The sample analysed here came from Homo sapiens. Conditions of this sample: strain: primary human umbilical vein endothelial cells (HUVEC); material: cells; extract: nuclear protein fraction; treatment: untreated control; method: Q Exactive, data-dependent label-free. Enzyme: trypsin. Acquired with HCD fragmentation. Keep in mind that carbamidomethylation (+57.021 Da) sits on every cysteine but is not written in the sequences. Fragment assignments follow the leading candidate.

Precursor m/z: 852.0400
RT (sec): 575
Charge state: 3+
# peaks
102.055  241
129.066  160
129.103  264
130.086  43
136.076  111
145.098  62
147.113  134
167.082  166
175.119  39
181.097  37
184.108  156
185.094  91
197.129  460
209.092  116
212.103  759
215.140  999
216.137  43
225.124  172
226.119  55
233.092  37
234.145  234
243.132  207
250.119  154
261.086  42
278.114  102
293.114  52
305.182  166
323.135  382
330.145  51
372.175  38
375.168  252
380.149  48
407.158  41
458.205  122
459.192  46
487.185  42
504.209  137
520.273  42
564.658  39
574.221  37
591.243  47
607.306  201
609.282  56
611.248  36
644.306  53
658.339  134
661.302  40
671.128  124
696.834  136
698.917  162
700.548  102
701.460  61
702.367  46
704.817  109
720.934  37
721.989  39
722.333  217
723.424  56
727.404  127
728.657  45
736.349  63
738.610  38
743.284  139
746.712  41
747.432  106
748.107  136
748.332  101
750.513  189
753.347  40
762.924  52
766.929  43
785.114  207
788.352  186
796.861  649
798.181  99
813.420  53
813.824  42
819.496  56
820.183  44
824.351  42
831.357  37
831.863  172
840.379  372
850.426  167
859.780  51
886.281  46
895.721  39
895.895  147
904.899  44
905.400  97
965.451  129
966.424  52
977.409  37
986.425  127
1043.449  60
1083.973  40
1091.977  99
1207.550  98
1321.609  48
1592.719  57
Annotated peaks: 147.113 -> y1, 234.145 -> y2, 305.182 -> y3, 520.273 -> y5, 607.306 -> y6, 722.333 -> y7, 850.426 -> y8, 965.451 -> y9, 1207.550 -> y11, 1321.609 -> y12, 661.302 -> y12(2+), 704.817 -> y13(2+), 748.332 -> y14(2+), 1592.719 -> y15, 796.861 -> y15(2+), 840.379 -> y16(2+), 904.899 -> y17(2+), 986.425 -> y18(2+), 1043.449 -> y19(2+), 1091.977 -> y20(2+), 243.132 -> b2, 372.175 -> b3, 129.103 -> y1-18, 130.086 -> y1-17, 216.137 -> y2-18, 788.352 -> y15-17(2+), 831.863 -> y16-17(2+), 895.895 -> y17-18(2+), 225.124 -> b2-18, 102.055 -> a1, 215.140 -> a2, 167.082 -> int SP-18, 184.108 -> int PN-28, 185.094 -> int SP, 212.103 -> int PN, 250.119 -> int NY-28, 278.114 -> int NY, 293.114 -> int YE, 375.168 -> int PNY, 407.158 -> int NYE, 504.209 -> int EPNY, 591.243 -> int PNYES, 136.076 -> imm Y
Putative peptide: EIEPNYESPSSNNQDKDSSQASK (fairly confident)
Modifications: none
Elemental formula: C103H160N30O46
Monoisotopic mass: 2553.1103 Da
Precursor mass error: -4.7 ppm
Cleavages seen: 19 of 22
Protein: Inactive tyrosine-protein kinase PEAK1 (PEAK1, Q9H792)
Position in protein: 382-404
Stretches of unproven order: E1-I2, N13-Q14, S19-Q20